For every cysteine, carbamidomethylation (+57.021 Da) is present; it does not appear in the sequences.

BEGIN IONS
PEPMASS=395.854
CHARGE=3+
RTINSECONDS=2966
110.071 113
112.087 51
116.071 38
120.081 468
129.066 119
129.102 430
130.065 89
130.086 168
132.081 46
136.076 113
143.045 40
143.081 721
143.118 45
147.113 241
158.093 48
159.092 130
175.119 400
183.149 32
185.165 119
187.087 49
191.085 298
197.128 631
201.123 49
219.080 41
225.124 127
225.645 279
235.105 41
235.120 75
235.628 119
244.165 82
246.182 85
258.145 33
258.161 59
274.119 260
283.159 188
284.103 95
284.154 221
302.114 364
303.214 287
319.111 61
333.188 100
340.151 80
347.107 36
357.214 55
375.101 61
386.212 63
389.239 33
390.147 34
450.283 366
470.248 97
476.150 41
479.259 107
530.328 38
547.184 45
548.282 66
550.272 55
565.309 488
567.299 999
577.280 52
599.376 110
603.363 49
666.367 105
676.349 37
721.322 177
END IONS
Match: SMDWVPHSAR
Conf.: near certain, 99%
Chemical formula: C51H76N16O15S
Monoisotopic mass: 1184.5397 Da
Source protein: FliA/WhiG family RNA polymerase sigma factor (GQ588_11525, A0A857DKI1)
Residues: 87-96
Measured neutral mass: 1184.540 Da
Order taken from the database: S1-M2, D3-W4, S8-A9
Peak assignments:
| m/z | ion |
|---|---|
| 110.071 | imm(H) |
| 112.087 | imm(R-NH3) |
| 158.093 | y(1)-NH3 |
| 159.092 | imm(W) |
| 175.119 | y(1) |
| 191.085 | a(2) |
| 219.080 | b(2) |
| 235.628 | y(4) 2+ |
| 284.154 | y(5) 2+ |
| 333.188 | y(3) |
| 470.248 | y(4) |
| 550.272 | y(5)-NH3 |
| 567.299 | y(5) |
| 666.367 | y(6) |

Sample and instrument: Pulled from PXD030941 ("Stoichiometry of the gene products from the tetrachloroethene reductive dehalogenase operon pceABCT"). Biological source: Dehalobacter restrictus. For digestion, trypsin was used. Spectra were recorded on Orbitrap Exploris 480 using HCD fragmentation.